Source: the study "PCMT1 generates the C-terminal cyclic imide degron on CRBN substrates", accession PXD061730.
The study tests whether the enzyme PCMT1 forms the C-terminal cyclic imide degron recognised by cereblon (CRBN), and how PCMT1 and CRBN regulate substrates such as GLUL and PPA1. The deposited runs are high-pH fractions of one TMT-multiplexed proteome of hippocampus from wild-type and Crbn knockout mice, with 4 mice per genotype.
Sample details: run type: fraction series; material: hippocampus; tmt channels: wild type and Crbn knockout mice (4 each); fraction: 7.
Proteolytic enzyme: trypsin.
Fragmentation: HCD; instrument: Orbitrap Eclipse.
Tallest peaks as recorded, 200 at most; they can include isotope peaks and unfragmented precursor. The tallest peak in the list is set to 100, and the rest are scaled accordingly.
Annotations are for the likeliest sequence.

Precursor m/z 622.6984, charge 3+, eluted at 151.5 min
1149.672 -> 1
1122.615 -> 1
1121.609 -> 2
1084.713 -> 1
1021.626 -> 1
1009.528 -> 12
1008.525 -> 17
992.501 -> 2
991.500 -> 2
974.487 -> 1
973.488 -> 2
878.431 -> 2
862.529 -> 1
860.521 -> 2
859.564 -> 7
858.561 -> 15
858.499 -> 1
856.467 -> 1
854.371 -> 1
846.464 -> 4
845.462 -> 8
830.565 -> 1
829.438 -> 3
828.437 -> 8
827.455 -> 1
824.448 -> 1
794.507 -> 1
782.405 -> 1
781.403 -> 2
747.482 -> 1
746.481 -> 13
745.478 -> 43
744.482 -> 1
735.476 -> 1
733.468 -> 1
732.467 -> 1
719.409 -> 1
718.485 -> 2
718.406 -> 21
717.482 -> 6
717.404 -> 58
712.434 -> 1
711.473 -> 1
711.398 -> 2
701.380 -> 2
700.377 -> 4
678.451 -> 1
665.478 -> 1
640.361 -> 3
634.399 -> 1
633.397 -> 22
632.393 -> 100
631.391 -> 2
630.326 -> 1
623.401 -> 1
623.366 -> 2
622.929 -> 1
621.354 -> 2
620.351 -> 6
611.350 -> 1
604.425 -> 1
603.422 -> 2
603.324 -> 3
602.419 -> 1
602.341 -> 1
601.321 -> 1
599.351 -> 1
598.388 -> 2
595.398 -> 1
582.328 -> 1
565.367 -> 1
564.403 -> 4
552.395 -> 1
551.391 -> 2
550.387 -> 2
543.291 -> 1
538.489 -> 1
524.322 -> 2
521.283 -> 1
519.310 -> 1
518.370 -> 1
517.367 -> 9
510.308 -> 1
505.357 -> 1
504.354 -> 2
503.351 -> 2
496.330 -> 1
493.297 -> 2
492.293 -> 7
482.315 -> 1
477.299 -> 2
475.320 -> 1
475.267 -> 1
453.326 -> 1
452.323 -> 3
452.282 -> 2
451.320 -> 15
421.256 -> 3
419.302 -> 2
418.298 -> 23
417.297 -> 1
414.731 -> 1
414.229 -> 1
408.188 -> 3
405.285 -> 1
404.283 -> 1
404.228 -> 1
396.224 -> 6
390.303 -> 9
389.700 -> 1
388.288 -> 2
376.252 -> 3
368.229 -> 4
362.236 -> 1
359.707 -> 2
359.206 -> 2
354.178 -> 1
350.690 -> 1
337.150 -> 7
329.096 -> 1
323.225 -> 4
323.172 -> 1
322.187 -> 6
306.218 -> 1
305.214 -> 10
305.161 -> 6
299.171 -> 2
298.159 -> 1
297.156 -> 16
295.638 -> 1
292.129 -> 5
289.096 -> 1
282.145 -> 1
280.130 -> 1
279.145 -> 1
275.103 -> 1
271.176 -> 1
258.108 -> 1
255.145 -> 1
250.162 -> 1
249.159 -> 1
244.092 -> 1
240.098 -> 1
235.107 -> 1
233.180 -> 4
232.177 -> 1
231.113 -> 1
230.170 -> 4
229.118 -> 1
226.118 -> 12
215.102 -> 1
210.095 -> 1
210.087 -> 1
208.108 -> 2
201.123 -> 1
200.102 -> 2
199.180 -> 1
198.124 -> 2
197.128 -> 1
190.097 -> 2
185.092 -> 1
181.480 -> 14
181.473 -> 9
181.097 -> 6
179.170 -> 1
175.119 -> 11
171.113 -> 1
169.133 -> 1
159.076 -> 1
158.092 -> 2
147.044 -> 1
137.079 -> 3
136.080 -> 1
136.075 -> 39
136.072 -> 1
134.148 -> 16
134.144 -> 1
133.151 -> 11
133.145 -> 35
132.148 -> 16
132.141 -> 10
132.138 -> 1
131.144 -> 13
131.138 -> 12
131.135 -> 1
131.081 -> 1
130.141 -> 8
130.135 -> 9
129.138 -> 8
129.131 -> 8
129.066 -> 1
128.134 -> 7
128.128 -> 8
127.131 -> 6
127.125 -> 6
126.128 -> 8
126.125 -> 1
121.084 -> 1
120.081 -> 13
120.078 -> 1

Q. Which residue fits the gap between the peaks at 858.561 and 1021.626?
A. It works out to 163.065, which fits tyrosine (Y) (residue mass 163.063).

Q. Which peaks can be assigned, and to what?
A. 120.081 -> Imm-F | 121.084 -> Imm-F iso1 | 126.125 -> tag reporter | 126.128 -> tag reporter | 127.125 -> tag reporter | 127.131 -> tag reporter | 128.128 -> tag reporter | 128.134 -> tag reporter | 129.131 -> tag reporter | 129.138 -> tag reporter | 130.135 -> tag reporter | 130.141 -> tag reporter | 131.135 -> tag reporter | 131.138 -> tag reporter | 131.144 -> tag reporter | 132.138 -> tag reporter | 132.141 -> tag reporter | 132.148 -> tag reporter | 133.145 -> tag reporter | 133.151 -> tag reporter | 134.144 -> tag reporter | 134.148 -> tag reporter | 136.075 -> Imm-Y | 137.079 -> Imm-Y iso1 | 158.092 -> y1-NH3 | 171.113 -> internal-AV | 175.119 -> y1 | 198.124 -> internal-QP-CO | 200.102 -> internal-QA | 201.123 -> internal-DI-CO | 215.102 -> internal-VD | 226.118 -> internal-QP | 229.118 -> internal-DI | 292.129 -> internal-YQ | 297.156 -> internal-PQA | 298.159 -> internal-PQA iso1 | 299.171 -> internal-QAV | 305.161 -> y2-NH3 | 305.214 -> whole tag | 306.218 -> whole tag iso1 | 322.187 -> y2 | 350.690 -> y6-NH3^2 | 354.178 -> internal-QPQ | 359.206 -> y6^2 | 359.707 -> y6^2 iso1 | 390.303 -> a1 | 396.224 -> internal-PQAV | 404.228 -> y3-NH3 | 418.298 -> b1 | 419.302 -> b1 iso1 | 421.256 -> y3 | 475.267 -> y4-NH3 | 492.293 -> y4 | 493.297 -> y4 iso1 | 517.367 -> b2 | 518.370 -> b2 iso1 | 543.291 -> internal-PQAVF | 603.324 -> y5-NH3 | 620.351 -> y5 | 621.354 -> y5 iso1 | 632.393 -> b3 | 633.397 -> b3 iso1 | 634.399 -> b3 iso2 | 700.377 -> y6-NH3 | 701.380 -> y6-NH3 iso1 | 717.404 -> y6 | 717.482 -> a4 | 718.406 -> y6 iso1 | 718.485 -> a4 iso1 | 719.409 -> y6 iso2 | 745.478 -> b4 | 746.481 -> b4 iso1 | 747.482 -> b4 iso2 | 828.437 -> y7-NH3 | 829.438 -> y7-NH3 iso1 | 830.565 -> a5 | 845.462 -> y7 | 846.464 -> y7 iso1 | 858.561 -> b5 | 859.564 -> b5 iso1 | 991.500 -> y8-NH3 | 992.501 -> y8-NH3 iso1 | 1008.525 -> y8 | 1009.528 -> y8 iso1 | 1021.626 -> b6 | 1121.609 -> y9 | 1122.615 -> y9 iso1

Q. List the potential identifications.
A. {"(+304.21)-IVDIIYQPQAVFR": "very high"}

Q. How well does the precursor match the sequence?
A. Calculated m/z: 622.6985; error: -0.1 ppm.

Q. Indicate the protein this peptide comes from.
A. Notchless protein homolog 1 (Nle1, Q8VEJ4, Mus musculus), residues 87 to 99.

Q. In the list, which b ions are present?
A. b1, b2, b3, b4, b5 and b6.

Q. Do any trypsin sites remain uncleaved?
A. Zero.